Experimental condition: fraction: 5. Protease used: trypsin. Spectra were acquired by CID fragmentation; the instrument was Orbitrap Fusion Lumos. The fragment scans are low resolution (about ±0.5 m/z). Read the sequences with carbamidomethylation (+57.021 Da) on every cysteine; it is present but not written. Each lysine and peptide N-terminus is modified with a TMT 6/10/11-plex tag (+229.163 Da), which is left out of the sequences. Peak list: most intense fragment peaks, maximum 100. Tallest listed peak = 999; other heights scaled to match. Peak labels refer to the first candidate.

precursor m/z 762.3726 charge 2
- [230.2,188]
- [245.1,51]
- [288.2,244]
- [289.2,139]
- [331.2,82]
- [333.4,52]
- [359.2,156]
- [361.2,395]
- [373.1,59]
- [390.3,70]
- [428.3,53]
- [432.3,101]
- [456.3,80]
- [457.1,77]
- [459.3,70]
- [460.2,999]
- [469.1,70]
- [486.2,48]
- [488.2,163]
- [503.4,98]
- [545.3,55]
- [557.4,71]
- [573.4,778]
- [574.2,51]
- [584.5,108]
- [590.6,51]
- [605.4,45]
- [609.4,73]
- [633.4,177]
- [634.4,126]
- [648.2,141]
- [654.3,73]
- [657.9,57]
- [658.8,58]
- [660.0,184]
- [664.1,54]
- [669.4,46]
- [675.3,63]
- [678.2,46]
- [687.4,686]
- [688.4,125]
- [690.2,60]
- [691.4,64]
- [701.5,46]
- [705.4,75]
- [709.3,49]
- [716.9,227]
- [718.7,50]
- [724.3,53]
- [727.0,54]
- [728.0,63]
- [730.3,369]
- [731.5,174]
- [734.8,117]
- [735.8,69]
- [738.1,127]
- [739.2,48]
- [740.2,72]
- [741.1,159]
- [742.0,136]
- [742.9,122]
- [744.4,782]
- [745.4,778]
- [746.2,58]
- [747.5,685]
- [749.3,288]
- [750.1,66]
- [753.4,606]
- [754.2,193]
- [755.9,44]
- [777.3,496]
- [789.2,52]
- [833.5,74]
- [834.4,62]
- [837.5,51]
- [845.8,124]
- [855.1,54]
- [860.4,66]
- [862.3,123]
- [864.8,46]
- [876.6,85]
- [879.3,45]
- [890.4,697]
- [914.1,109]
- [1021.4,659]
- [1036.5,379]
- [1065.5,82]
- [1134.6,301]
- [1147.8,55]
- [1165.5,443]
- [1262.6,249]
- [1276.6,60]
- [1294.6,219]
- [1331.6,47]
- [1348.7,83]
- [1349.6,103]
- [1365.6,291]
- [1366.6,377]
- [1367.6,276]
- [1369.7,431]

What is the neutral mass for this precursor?
1522.731 Da. Working: subtract the proton mass 1.00728 from the m/z, then multiply by 2.

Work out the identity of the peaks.
245.1 y2-NH3, 331.2 a1, 359.2 b1, 373.1 y3-NH3, 390.3 y3, 460.2 a2, 488.2 b2, 503.4 y4, 634.4 y5, 648.2 b3, 747.5 y6, 749.3 a4, 753.4 parent-H2O++, 777.3 b4, 876.6 y7, 890.4 b5, 1021.4 b6, 1036.5 y8, 1134.6 b7, 1165.5 y9, 1262.6 b8, 1331.6 b9-H2O, 1349.6 b9

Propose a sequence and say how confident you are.
EECELMLQSR (0.99)